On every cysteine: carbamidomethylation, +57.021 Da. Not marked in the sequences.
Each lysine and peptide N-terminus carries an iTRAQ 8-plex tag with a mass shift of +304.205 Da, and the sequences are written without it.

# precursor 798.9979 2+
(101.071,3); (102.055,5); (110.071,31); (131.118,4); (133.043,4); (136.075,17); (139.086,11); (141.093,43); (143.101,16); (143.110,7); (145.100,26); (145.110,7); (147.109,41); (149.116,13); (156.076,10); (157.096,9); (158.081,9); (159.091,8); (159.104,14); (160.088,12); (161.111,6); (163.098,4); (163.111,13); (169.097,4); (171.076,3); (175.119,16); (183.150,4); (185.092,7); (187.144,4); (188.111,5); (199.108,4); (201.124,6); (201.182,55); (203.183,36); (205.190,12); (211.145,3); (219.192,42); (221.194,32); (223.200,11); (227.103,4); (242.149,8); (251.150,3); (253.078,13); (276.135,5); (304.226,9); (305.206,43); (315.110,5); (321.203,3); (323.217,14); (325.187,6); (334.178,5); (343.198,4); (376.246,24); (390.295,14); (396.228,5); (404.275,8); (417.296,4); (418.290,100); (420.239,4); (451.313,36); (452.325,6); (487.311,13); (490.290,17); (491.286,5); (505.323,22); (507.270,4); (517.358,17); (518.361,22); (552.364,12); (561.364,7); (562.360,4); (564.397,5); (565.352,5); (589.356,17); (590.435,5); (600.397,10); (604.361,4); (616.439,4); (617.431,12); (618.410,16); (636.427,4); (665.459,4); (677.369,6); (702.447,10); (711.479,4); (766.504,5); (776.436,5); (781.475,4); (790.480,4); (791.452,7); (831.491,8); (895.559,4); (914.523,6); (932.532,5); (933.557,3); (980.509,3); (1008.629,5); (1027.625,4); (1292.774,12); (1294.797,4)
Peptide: ANVLETITK
ID confidence: 90%
Also possible: none close
Modified residues: only the fixed ones | Elemental formula: C57[13C]14H125N17[15N]2O21 | Monoisotopic mass: 1595.9708 Da | Explained intensity: 14% | Backbone bonds with an ion: 8 of 8 | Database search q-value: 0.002 | Protein: Putative connectin-like (C7M84_010116, A0A3R7SR67) | Location: 198-206 | Species: Penaeus vannamei | Residues the ladder does not order: none
Annotation: {"451.313": "y_1", "376.246": "b_1", "589.356": "b_3", "490.290": "b_2", "552.364": "y_2", "702.447": "b_4", "831.491": "b_5", "561.364": "a_3", "914.523": "b_6-18", "1008.629": "y_6", "932.532": "b_6", "766.504": "y_4", "102.055": "imm(E)", "790.480": "prec-17^2", "1027.625": "b_7-18", "665.459": "y_3"}

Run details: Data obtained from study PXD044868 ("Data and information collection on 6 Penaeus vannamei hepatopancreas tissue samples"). In terms of species, the sample is from Penaeus vannamei. Hepatopancreas protein extraction, iTRAQ labelling of pooled subgroups (3 per group), LC-MS/MS on a Q Exactive HF. Sample conditions: material: hepatopancreas; treatment: white spot syndrome virus infection; time: 12 h post infection. Proteins were subjected to digestion with trypsin. Instrument for these spectra: Q Exactive HF.